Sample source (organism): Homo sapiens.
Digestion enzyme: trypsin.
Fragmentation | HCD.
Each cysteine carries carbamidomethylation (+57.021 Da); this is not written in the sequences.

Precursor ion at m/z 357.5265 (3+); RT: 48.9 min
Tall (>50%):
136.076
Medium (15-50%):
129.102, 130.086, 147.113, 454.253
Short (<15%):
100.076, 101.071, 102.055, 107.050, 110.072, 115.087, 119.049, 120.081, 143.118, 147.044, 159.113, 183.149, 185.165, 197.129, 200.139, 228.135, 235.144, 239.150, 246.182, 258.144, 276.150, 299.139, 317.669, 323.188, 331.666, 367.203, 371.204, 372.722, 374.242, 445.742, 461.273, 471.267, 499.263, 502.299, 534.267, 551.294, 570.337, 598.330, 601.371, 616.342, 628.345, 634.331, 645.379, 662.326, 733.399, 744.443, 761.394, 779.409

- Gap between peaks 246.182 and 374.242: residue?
  Peak-to-peak difference 128.060; matches glutamine (Q), residue mass 128.059.

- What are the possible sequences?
  YYVRDQVK
Confidence: firm

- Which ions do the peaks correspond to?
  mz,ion
136.076,imm Y
454.253,y7^2
129.102,y1-18
147.113,y1
130.086,y1-17
372.722,y6^2
299.139,a2
499.263,internal VRDQ
534.267,internal YVRD
371.204,internal VRD
246.182,y2
628.345,y5-17
323.188,y5^2
101.071,imm Q
445.742,y7-17^2
374.242,y3
744.443,y6
200.139,internal QV-28
228.135,internal QV